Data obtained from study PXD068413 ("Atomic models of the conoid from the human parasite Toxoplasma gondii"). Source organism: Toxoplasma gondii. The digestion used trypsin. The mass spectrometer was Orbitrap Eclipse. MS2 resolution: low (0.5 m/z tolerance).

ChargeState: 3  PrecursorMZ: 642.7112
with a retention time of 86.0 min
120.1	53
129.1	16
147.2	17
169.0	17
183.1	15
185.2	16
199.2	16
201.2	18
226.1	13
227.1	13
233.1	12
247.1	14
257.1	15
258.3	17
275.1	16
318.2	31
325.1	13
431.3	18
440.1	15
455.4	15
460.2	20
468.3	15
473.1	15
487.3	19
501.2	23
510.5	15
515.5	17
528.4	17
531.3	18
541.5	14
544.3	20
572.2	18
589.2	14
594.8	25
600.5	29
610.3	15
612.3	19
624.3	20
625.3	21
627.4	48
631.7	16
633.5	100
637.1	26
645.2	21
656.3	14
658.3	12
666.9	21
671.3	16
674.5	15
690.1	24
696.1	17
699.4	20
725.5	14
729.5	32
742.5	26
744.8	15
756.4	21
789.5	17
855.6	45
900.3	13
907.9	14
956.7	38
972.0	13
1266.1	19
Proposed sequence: QYGQALPLVEQVLAIRK
Chance of being right: 99%
Next best: none
Chemical formula: C88H148N24O24
Monoisotopic mass: 1925.1098 Da
Error: +1.0 ppm
Explained intensity: 31%
Bonds covered: 11 of 16
Taxon: Toxoplasma gondii
Observed mass: 1925.112 Da
Residues whose order the peaks leave open: Q1-G3, P7-L8, E10-Q11, I15-R16
Annotated peaks:
y1 147.2
y4 487.3
y5 600.5
y6 699.4
y8 956.7
y9^2 528.4
y11^2 633.5
y12^2 690.1
y13^2 725.5
y14^2 789.5
b14^2 756.4
y1-H2O 129.1
b4-NH3 460.2
b5-NH3 531.3
b10-H2O^2 541.5
prec-H2O^3 637.1